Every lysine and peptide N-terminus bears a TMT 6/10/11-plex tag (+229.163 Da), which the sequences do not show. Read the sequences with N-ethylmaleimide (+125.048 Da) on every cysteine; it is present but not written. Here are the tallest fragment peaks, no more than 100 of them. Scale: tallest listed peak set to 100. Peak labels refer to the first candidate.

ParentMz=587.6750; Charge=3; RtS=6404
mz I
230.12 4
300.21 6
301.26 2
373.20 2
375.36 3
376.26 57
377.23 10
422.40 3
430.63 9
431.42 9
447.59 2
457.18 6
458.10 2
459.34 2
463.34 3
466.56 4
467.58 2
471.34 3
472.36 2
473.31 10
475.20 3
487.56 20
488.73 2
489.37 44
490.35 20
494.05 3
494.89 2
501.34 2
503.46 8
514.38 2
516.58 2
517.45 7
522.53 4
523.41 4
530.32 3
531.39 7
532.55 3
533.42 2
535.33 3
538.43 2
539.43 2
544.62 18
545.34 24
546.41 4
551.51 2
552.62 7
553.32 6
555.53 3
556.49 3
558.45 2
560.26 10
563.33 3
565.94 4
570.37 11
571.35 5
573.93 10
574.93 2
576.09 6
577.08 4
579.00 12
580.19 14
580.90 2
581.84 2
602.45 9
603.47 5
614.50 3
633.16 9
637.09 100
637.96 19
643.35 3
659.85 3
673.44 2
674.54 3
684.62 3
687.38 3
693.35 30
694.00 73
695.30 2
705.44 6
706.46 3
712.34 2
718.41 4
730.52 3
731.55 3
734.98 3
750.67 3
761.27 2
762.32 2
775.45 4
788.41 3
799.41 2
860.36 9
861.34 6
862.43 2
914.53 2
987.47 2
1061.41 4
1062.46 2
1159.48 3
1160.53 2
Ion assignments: 376.26 [y1], 489.37 [y2], 602.45 [y3], 473.31 [b2], 1159.48 [b8], 637.09 [b9^2], 693.35 [b10^2], 471.34 [y2-H2O], 580.19 [b8^2 or y8^2], 377.23 [y1 13C], 490.35 [y2 13C], 1160.53 [b8 13C]
Candidate: QDEVETEVIIK, probability 65%; alternatively WEEAQLGAASLK, probability 10%; alternatively other, probability 25%

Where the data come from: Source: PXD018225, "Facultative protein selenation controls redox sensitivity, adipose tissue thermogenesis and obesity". Taxon: Mus musculus. Proteins were digested with trypsin. Spectra were acquired by CID fragmentation; the instrument was LTQ Orbitrap Velos. The fragment scans are low resolution (about ±0.5 m/z).